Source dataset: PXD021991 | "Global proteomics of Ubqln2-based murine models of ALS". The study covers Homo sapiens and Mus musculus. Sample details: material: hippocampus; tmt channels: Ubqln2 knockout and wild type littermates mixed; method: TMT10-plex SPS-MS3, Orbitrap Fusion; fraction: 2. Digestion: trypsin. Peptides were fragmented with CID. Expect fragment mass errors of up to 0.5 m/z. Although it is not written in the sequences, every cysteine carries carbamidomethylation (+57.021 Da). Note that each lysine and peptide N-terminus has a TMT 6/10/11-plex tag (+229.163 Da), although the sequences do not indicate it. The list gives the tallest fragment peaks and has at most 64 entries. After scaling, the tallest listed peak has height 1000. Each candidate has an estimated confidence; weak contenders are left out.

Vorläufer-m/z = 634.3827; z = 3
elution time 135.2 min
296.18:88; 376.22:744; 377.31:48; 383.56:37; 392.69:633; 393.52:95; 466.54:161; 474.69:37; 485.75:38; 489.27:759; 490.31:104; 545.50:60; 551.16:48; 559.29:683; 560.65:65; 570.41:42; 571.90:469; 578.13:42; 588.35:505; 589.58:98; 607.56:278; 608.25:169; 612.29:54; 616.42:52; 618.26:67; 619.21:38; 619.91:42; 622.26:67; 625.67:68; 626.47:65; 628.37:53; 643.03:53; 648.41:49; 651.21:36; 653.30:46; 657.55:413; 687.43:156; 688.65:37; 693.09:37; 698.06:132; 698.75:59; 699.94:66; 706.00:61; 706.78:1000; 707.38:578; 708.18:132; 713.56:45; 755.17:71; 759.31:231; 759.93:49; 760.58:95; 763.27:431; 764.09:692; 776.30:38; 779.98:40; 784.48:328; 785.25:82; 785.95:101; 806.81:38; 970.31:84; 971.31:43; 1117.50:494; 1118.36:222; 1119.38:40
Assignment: PM(+15.99)LTAPNFPVVIK (almost certain, 99%)
Precursor error: +0.1 ppm
Intensity explained: 67%
Organism: Mus musculus
Precursor neutral mass: 1900.126 Da
Residues whose order the peaks leave open: P1-A5, P6-N7
Assignments:
y1	376.22
y2	489.27
y3	588.35
y4	687.43
y5	784.48
y5++	392.69
y6++	466.54
y8++	571.90
b5	759.31
b7	970.31
b7++	485.75
b8	1117.50
b9++	608.25
b10++	657.55
b11++	706.78
b12++	763.27
b11-H2O++	698.06
a3 or b8++	559.29
y1 isotope	377.31
y2 isotope	490.31
b7 isotope	971.31
b8 isotope	1118.36